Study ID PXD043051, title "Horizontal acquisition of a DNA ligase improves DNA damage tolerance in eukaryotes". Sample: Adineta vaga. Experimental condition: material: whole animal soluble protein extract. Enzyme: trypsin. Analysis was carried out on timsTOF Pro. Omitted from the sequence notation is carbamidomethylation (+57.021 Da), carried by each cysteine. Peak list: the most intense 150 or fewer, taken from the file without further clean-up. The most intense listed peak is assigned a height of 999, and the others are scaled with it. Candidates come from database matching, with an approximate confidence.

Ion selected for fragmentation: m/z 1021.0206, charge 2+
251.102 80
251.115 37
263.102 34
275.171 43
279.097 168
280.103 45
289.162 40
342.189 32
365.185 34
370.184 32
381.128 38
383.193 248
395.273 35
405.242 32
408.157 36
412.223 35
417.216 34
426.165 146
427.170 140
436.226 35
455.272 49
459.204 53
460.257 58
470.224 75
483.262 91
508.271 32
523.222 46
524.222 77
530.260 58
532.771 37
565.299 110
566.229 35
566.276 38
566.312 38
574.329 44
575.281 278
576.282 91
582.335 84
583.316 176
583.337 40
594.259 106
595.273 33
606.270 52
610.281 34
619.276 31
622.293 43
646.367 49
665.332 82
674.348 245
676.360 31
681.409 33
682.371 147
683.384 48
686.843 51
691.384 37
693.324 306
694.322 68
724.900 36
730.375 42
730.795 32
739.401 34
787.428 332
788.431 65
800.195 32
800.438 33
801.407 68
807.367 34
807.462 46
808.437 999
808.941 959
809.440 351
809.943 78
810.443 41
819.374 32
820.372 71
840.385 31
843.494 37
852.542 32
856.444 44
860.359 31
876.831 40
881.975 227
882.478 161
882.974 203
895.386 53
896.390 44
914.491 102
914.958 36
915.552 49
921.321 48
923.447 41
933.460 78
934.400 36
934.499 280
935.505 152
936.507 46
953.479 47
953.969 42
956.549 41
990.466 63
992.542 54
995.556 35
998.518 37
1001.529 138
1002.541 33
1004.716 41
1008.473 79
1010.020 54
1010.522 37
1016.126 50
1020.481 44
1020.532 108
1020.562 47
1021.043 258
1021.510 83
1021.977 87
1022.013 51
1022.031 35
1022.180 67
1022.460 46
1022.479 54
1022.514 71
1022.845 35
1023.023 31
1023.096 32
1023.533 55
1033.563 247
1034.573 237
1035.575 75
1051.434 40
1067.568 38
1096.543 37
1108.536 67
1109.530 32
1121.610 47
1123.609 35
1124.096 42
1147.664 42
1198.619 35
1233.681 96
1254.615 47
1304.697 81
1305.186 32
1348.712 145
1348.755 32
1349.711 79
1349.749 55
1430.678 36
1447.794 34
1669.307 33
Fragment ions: 460.257 y4, 575.281 y5, 674.348 y6, 787.428 y7, 934.499 y8, 1033.563 y9, 1233.681 y11, 1348.712 y12, 1447.794 y13, 808.437 y15++, 881.975 y16++, 279.097 b2, 426.165 b3, 523.222 b4, 594.259 b5, 693.324 b6, 895.386 b8, 1008.473 b9, 1254.615 b11, 408.157 b3-H2O, 990.466 b9-H2O, 251.102 a2, 665.332 a6, 383.193 int(PAVD), 470.224 int(PAVDS), 280.103 b2 isotope, 576.282 y5 isotope, 694.322 b6 isotope, 788.431 y7 isotope, 808.941 y15++ isotope, 809.440 y15++ 2nd isotope, 809.943 y15++ 3rd isotope, 882.478 y16++ isotope, 882.974 y16++ 2nd isotope, 896.390 b8 isotope, 935.505 y8 isotope, 936.507 y8 2nd isotope, 1034.573 y9 isotope, 1035.575 y9 2nd isotope, 1349.711 y12 isotope
Top candidate: DYFPAVDSIVFLVDAVDR [high]
Modifications: none; Monoisotopic mass: 2040.0204 Da; Intensity explained: 56%; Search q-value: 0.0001; Order taken from the database: D1-Y2, A15-R18